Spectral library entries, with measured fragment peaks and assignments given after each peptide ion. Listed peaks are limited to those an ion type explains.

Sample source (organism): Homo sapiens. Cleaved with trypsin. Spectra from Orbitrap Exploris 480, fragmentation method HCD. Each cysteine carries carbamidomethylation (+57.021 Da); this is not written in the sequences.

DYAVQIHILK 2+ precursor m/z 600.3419
129.102=55 = y1-H2O
136.076=35 = immonium Y
147.113=22 = y1
251.103=100 = a2
260.197=18 = y2
279.097=92 = b2
341.219=13 = VQI internal
350.135=58 = b3
510.341=17 = y4
623.423=19 = y5
751.483=62 = y6
850.549=28 = y7
921.586=39 = y8
Confidence: secure, 99%